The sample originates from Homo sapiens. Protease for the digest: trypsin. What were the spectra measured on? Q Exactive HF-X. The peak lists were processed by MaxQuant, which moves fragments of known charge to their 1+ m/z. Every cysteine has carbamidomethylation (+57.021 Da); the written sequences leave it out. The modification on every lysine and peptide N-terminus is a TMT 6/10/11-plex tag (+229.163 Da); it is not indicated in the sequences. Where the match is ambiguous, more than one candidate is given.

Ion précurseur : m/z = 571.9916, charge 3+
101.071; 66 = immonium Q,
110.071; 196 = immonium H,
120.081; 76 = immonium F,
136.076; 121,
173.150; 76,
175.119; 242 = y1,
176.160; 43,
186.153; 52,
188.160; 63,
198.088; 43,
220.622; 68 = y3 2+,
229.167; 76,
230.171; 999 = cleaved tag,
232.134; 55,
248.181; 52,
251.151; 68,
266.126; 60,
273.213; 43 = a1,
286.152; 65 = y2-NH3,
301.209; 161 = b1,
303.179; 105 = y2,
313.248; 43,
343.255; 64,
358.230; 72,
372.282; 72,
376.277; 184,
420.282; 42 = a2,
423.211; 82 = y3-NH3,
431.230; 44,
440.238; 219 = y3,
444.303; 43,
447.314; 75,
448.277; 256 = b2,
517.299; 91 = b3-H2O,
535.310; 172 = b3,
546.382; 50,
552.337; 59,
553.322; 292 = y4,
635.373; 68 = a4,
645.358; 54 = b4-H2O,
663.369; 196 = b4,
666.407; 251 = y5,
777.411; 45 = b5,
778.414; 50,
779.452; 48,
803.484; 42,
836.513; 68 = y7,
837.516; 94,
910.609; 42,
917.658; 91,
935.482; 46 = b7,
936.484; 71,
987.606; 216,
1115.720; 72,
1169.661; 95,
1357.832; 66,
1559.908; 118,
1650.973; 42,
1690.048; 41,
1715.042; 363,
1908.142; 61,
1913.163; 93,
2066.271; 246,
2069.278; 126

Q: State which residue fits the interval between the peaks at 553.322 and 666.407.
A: The gap amounts to 113.085; the matching residue is leucine or isoleucine (L/I) at residue mass 113.084.

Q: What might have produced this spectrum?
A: AFSQNTGLILHQR [98%]

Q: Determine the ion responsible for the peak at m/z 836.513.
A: What appears at m/z 836.513 is y7, namely the last 7 residues (GLILHQR), charge 1+.

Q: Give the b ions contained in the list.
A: b1, b2, b3, b4, b5 and b7.

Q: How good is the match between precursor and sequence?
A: The error is +0.3 ppm, given a calculated m/z of 571.9914.

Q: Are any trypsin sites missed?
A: Missed sites: 0.